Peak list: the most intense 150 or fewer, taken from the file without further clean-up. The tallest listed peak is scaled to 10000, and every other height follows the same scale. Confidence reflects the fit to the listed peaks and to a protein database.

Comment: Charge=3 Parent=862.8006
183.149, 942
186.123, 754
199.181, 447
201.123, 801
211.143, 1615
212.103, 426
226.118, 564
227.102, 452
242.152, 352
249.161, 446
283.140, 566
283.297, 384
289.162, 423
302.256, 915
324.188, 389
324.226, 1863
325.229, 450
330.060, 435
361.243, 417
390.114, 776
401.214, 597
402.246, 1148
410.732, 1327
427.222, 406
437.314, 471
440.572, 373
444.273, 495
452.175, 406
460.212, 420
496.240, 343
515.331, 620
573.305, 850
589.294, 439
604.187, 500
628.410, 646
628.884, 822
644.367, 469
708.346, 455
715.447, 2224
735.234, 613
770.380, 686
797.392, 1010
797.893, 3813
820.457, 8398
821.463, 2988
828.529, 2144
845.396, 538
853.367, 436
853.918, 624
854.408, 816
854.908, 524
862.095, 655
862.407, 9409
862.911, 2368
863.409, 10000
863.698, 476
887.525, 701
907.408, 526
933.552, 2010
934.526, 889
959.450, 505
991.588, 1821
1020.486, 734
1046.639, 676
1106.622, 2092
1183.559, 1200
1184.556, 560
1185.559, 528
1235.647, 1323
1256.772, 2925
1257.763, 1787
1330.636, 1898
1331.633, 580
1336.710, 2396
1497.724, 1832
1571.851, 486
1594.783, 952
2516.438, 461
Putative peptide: IKTYDVDNAYFPLLIPQSFLTK
Estimated confidence: highly likely
Modified residues: none; Error: +0.7 ppm; Share of listed intensity explained: 29%; Organism: Ectocarpus siliculosus; Neutral mass: 2585.380 Da
Annotation: 324.226 PLL internal, 325.229 PLL internal 13C, 361.243 y3, 410.732 y7++, 437.314 PLLI internal, 573.305 PQSFL internal, 628.884 y11++, 820.457 y7, 821.463 y7 13C, 933.552 y8, 1020.486 b9, 1046.639 y9, 1183.559 b10, 1184.556 b10 13C, 1185.559 b10 13C2, 1256.772 y11, 1330.636 b11, 1331.633 b11 13C

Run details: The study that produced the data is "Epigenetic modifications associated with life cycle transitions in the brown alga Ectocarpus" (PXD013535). The biological material was derived from Ectocarpus siliculosus. Sample details: strain: Ec32; material: histones from isolated nuclei; extract: acid-extracted histones, SDS-PAGE gel band, protease digest. Proteins were proteolysed with trypsin. Fragmentation was carried out by HCD, with Q Exactive HF-X as the instrument.